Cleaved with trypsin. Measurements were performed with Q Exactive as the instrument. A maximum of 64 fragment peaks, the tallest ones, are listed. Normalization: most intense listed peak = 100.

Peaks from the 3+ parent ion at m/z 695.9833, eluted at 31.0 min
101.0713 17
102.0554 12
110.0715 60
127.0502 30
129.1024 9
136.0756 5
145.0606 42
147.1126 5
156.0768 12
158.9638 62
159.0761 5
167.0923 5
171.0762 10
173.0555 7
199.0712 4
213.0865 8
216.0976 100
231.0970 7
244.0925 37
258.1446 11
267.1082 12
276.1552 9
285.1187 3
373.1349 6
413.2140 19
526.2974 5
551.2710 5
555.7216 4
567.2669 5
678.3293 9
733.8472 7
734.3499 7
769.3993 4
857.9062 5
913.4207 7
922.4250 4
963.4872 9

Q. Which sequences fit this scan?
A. [+57.0215]-DAETEQGPTHGHGWLHEK
Match confidence: 0.85

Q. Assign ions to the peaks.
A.
| m/z | ion |
|---|---|
| 147.1126 | y1 |
| 276.1552 | y2 |
| 413.2140 | y3 |
| 526.2974 | y4 |
| 769.3993 | y6 |
| 963.4872 | y8 |
| 678.3293 | y12^2 |
| 173.0555 | b1 |
| 244.0925 | b2 |
| 373.1349 | b3 |
| 129.1024 | y1-H2O |
| 258.1446 | y2-H2O |
| 733.8472 | y13-NH3^2 |
| 913.4207 | y16-NH3^2 |
| 145.0606 | a1 |
| 216.0976 | a2 |
| 213.0865 | ET-H2O internal |
| 231.0970 | ET internal |
| 267.1082 | HE internal |
| 101.0713 | immonium Q |
| 102.0554 | immonium E |
| 110.0715 | immonium H |
| 734.3499 | y13-NH3^2 M+1 |

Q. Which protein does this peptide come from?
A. Kininogen-1 (Kng1, O08677), residues 414 to 431.

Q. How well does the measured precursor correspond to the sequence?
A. The expected m/z is 695.9840, making the error -0.9 ppm.

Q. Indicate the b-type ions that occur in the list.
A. b1, b2 and b3.

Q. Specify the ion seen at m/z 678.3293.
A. The ion y12^2 gives the peak at m/z 678.3293; it corresponds to the last 12 residues (GPTHGHGWLHEK), charge 2+.